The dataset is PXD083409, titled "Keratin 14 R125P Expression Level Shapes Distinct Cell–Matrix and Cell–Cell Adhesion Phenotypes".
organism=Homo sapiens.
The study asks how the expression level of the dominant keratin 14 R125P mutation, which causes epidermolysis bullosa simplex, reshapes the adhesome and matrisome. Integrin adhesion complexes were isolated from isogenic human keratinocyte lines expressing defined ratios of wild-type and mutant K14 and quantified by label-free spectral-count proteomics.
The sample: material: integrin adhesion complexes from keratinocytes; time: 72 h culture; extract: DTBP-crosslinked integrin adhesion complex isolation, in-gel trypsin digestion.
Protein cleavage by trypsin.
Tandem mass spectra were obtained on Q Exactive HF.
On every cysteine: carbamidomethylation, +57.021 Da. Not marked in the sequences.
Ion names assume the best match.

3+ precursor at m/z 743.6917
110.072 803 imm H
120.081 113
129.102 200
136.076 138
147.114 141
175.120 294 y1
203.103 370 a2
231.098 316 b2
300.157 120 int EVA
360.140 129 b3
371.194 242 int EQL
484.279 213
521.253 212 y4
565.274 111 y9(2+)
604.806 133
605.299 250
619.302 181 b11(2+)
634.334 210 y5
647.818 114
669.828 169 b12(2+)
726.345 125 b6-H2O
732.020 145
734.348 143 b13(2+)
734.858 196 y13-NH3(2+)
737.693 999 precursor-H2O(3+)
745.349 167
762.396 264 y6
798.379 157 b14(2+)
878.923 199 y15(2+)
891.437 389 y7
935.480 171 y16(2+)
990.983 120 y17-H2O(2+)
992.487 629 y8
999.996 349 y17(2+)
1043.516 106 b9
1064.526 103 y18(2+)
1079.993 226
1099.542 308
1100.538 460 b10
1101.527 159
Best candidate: TEELN(+0.98)REVAGHTEQLQMSR [moderate]